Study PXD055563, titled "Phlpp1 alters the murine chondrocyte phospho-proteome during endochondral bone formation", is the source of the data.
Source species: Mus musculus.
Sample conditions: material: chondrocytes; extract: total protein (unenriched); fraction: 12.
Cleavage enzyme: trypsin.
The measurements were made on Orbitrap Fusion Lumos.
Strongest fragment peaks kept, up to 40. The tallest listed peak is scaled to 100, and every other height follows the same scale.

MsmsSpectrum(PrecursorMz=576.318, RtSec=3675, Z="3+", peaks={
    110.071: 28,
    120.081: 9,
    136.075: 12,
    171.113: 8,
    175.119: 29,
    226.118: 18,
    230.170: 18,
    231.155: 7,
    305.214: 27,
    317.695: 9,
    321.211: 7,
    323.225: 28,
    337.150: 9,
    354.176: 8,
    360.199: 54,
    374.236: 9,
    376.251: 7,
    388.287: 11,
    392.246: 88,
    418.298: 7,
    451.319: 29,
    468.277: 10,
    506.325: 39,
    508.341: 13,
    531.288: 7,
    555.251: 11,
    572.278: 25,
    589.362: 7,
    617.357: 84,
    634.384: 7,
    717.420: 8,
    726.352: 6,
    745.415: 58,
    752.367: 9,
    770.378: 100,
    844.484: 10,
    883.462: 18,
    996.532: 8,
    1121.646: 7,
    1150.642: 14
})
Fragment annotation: 175.119 y1 +R; 360.199 y3 +GQ; 572.278 y5 +PD; 770.378 y7 +PT; 883.462 y8 +L; 392.246 b1 +(tmtpro)-S; 617.357 b3 +PQ; 745.415 b4 +Q; 844.484 b5 +V; 555.251 y5-NH3; 752.367 y7-H2O; 589.362 a3; 717.420 a4; 226.118 internal PQ; 354.176 internal PQQ; 305.214 intact tag
Best hit: (tmtpro)-SPQQVLPTPDGQR
Confidence: 99%
Close rivals: none found
Calculated mass: 1725.9334 Da | Cleavages seen: 8 of 12 | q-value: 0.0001 | Measured neutral mass: 1725.932 Da | Residues whose order the peaks leave open: P2-Q3, P7-T8, P9-D10, G11-Q12